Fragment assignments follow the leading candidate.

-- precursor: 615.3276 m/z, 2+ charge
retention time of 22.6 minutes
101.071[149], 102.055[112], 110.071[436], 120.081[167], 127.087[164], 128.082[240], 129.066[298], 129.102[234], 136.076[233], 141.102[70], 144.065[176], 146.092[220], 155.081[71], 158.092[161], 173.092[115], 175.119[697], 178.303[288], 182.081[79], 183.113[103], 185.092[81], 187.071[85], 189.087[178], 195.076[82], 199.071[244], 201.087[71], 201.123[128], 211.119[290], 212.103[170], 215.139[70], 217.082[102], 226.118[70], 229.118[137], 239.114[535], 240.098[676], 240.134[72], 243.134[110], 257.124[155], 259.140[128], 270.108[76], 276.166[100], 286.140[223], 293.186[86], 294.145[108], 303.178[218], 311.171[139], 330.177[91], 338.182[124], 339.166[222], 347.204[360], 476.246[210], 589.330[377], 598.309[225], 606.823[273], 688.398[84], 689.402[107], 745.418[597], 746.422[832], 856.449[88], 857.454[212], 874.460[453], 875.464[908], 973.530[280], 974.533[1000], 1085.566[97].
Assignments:
175.12	y1 +R
276.17	y2 +T
347.20	y3 +A
476.25	y4 +E
589.33	y5 +L
688.40	y6 +V
745.42	y7 +G
874.46	y8 +E
973.53	y9 +V
257.12	b2 +QQ
158.09	y1-NH3
259.14	y2-NH3
330.18	y3-NH3
856.45	y8-H2O
239.11	b2-H2O
240.10	b2-NH3
338.18	b3-H2O
339.17	b3-NH3
101.07	a1
286.14	VEG internal
102.06	immonium E
Peptide candidates: {"QQVEGVLEATR": "almost certain"}
PTMs: none; Chemical formula: C51H88N16O19; Calculated mass: 1228.6412 Da; Explained intensity: 39%; Cleavages seen: 9 of 10; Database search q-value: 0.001; From protein: MICOS complex subunit (O3P69_005632, A0AAW0UAA2); Position in protein: 88-98; Species: Scylla paramamosain; Neutral mass: 1228.641 Da; Residues the ladder does not order: none

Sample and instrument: Origin (species): Scylla paramamosain. Proteins were digested with trypsin. Note that the data were acquired on Orbitrap Fusion Lumos with HCD fragmentation.